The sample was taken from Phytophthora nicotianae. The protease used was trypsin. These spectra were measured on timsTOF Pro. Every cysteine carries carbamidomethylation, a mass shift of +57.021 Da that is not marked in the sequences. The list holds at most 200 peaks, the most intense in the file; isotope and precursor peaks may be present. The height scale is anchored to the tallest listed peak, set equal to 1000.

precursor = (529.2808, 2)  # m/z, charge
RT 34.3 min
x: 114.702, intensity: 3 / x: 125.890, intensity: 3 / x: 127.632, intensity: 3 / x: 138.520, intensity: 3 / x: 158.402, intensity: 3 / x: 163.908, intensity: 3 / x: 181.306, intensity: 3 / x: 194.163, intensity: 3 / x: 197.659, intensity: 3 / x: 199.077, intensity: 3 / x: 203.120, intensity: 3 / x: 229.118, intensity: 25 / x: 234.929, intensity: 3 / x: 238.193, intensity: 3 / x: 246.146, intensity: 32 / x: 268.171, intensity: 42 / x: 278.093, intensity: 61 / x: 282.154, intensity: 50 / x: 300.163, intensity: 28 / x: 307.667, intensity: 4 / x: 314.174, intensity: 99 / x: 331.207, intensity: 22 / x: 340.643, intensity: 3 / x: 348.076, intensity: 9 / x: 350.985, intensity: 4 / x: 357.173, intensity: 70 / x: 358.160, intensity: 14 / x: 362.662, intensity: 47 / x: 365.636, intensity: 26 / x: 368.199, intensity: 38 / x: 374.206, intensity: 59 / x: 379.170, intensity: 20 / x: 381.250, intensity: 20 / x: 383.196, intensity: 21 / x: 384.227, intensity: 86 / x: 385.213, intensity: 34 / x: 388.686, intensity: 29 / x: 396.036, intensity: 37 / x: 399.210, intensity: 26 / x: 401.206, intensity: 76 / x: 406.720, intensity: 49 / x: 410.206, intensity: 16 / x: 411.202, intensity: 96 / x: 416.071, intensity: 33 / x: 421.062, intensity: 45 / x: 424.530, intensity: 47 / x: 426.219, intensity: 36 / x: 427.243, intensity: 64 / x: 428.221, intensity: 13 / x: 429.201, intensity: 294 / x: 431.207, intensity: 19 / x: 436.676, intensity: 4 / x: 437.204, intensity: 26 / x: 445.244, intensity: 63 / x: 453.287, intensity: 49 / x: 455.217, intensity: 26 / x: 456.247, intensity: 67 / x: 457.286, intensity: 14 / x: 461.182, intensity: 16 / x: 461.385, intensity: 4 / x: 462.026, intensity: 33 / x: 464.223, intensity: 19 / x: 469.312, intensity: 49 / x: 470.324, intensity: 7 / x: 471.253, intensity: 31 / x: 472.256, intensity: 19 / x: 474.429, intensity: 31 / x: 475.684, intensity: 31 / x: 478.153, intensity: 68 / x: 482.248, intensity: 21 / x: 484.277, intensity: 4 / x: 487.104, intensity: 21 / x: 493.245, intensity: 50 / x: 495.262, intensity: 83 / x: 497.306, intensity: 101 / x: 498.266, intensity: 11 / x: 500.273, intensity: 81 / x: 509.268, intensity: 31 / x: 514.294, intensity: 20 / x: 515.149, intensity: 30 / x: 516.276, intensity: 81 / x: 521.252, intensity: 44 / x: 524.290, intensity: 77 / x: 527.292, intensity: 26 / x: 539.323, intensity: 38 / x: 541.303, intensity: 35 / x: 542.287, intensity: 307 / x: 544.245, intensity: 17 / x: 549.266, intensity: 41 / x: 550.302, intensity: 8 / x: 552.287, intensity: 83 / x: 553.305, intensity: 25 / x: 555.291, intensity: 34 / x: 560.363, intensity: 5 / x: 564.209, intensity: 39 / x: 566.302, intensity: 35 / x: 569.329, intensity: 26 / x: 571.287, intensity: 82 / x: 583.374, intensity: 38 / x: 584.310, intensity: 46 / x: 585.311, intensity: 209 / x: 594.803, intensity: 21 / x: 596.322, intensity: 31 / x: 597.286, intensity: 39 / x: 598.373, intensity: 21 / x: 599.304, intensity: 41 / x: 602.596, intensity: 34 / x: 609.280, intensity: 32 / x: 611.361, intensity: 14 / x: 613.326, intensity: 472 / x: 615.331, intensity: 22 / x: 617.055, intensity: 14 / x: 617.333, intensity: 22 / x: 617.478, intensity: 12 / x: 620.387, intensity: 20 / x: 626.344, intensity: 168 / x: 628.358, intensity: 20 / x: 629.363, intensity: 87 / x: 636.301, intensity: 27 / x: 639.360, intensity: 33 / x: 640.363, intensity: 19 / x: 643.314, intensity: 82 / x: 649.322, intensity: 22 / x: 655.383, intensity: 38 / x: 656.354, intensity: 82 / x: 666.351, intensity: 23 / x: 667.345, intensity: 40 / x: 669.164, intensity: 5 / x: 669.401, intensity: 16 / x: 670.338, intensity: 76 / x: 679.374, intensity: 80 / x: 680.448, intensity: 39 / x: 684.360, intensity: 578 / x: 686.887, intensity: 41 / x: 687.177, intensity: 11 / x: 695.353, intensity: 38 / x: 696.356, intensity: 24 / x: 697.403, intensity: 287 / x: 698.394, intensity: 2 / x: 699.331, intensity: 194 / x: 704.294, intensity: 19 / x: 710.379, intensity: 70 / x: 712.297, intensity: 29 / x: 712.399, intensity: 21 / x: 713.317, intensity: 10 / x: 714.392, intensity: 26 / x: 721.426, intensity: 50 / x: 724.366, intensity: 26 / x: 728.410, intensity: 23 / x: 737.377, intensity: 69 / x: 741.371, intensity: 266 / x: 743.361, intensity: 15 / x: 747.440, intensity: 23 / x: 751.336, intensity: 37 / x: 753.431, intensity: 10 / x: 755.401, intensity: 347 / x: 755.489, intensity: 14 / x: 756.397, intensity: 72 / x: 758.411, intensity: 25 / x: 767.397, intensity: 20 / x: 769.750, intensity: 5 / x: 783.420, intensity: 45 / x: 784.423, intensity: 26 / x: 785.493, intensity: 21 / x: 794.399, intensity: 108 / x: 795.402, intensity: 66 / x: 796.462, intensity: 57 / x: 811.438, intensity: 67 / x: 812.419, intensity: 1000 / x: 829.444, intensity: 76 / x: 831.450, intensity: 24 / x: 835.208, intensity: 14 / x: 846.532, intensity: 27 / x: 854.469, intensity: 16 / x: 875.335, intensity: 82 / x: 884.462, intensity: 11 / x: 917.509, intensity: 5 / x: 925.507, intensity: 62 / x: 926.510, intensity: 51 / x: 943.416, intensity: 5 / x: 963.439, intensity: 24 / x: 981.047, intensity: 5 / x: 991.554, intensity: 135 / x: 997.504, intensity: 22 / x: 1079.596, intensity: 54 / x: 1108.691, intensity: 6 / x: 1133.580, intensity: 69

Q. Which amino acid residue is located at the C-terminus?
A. Asparagine, symbol N.

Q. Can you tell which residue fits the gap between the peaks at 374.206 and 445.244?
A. Difference 71.038, in line with alanine (A) (residue mass 71.037).

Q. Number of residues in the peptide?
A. A total of 11 residues.

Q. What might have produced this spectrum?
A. DIAELAAAGIN (confidence 99%)

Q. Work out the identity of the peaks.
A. 229.118: b2 | 246.146: y2 | 314.174: int. IAE | 374.206: y4 | 385.213: int. AELA | 401.206: a4 | 428.221: y5-NH3 | 429.201: b4 | 445.244: y5 | 514.294: a5 | 516.276: y6 | 542.287: b5 | 613.326: b6 | 629.363: y7 | 666.351: b7-H2O | 684.360: b7 | 737.377: b8-H2O | 755.401: b8 | 758.411: y8 | 784.423: a9 | 794.399: b9-H2O | 795.402: b9-H2O 13C | 811.438: y9-H2O | 812.419: b9 | 829.444: y9 | 925.507: b10 | 926.510: b10 13C

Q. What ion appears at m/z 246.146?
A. That peak, m/z 246.146, is y2: the last 2 residues (IN), charge 1+.